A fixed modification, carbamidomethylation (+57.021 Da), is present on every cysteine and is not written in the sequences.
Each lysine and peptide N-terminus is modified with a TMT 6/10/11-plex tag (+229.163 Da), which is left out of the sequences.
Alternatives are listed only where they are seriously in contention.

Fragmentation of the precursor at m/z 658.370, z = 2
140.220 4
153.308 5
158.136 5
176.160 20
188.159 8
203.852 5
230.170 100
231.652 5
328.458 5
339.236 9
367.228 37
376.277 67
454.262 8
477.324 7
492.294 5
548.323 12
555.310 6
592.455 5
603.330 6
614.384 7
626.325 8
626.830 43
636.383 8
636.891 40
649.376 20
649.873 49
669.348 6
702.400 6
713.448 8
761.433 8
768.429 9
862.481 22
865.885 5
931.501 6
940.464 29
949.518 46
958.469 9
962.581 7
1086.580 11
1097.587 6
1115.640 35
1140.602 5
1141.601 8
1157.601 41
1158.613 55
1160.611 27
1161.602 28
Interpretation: HSTGGVGDK
Chance of being right: 99%
Mods: only the fixed ones; Formula: C50[13C]8H96N14[15N]2O18; Theoretical neutral mass: 1314.7298 Da; Intensity explained: 44%; Bonds covered: 6 of 8; Neutral mass: 1314.725 Da; Order taken from the database: G7-D8
Fragment ions:
m/z 230.17: whole tag
m/z 339.24: a_1
m/z 367.23: b_1
m/z 376.28: y_1
m/z 454.26: b_2
m/z 548.32: y_3
m/z 555.31: b_3
m/z 649.38: p-H2O++
m/z 669.35: b_5
m/z 761.43: y_6
m/z 768.43: b_6
m/z 862.48: y_7
m/z 931.50: y_8-H2O
m/z 940.46: b_8
m/z 949.52: y_8

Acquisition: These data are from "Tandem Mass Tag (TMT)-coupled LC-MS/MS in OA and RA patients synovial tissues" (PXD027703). Species of origin: Homo sapiens. Sample conditions: run type: fraction series; material: synovial tissue; mixed groups: rheumatoid arthritis pools and osteoarthritis pools; extract: high pH reversed-phase peptide fraction. Proteins were subjected to digestion with trypsin. Recorded with HCD fragmentation (instrument: Q Exactive).